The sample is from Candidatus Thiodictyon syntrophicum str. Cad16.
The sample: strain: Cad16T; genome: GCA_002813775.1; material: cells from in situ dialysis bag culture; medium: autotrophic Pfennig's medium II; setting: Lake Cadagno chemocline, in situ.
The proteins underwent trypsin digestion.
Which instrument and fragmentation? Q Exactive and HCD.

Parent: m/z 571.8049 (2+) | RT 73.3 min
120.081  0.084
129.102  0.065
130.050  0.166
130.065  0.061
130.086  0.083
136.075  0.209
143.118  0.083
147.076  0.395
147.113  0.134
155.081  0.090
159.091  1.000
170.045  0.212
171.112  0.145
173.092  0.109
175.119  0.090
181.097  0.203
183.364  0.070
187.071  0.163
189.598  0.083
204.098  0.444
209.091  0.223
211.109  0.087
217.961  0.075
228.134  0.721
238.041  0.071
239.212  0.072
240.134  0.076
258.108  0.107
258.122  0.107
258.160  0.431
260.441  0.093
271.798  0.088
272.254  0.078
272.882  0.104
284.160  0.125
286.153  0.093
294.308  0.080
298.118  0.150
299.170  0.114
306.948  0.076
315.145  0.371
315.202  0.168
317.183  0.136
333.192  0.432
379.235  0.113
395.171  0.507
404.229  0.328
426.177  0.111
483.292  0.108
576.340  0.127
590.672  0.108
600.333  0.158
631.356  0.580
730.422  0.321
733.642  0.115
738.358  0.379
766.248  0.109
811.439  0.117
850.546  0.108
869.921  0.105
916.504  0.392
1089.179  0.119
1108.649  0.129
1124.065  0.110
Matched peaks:
y1 147.11
y2 333.19
y3 404.23
y5 631.36
y6 730.42
y7 916.50
y1-18 129.10
y1-17 130.09
b2-18 209.09
b3-18 395.17
int. NIA 299.17
W immonium 159.09
Putative peptide: EPWVNIAWK
ID confidence: 99%
Modified residues: none
Chemical formula: C56H79N13O13
Calculated mass: 1141.5920 Da
Precursor mass error: +2.8 ppm
Explained intensity: 35%
Backbone bonds with an ion: 6 of 8
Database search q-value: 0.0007
Organism: Candidatus Thiodictyon
Neutral mass: 1141.595 Da
Residues the ladder does not order: E1-P2, N5-I6